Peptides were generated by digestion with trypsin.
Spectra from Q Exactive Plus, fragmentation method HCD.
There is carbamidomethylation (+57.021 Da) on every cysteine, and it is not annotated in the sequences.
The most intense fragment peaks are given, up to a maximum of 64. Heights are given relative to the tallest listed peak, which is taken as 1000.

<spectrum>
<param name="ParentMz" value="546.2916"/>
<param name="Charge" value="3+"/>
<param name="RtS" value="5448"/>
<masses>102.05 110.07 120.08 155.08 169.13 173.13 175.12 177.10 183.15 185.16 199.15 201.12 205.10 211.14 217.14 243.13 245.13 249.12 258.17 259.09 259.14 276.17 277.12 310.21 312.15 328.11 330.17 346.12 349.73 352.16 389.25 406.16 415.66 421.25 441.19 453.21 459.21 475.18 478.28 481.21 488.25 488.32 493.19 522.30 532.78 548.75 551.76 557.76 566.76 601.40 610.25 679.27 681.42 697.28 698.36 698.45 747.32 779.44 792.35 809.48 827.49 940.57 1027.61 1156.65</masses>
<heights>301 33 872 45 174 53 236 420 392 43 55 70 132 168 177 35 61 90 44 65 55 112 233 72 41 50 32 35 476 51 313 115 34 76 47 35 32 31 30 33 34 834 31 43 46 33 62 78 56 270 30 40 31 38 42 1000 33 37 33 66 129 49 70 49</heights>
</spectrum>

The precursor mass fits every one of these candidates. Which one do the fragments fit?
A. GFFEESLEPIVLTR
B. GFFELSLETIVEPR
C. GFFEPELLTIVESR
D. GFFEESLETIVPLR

A. b and y ions matched in the spectrum: 16 for A, 5 for B, 5 for C and 12 for D.

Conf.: firm
Peak identities: y1 +R at 175.12, y2 +T at 276.17, y3 +L at 389.25, y4 +V at 488.32, y5 +I at 601.40, y6 +P at 698.45, y6++ at 349.73, y7 +E at 827.49, y8 +L at 940.57, y9 +S at 1027.61, y10 +E at 1156.65, b2 +GF at 205.10, b3 +F at 352.16, b4 +E at 481.21, b5 +E at 610.25, b6 +S at 697.28, y2-NH3 at 259.14, y6-NH3 at 681.42, y7-H2O at 809.48, b6-H2O at 679.27, b7-H2O at 792.35, a2 at 177.10, a4 at 453.21, int. SL-CO at 173.13, int. PI-CO at 183.15, int. SL at 201.12, int. PI at 211.14, int. LE at 243.13, int. FE-CO at 249.12, int. EE at 259.09, int. FE at 277.12, int. PIV at 310.21, int. ESL-H2O at 312.15, int. EES-H2O at 328.11, int. ESL at 330.17, int. EES at 346.12, int. FEE at 406.16, int. EESL at 459.21, int. FEES at 493.19, imm E at 102.05, imm F at 120.08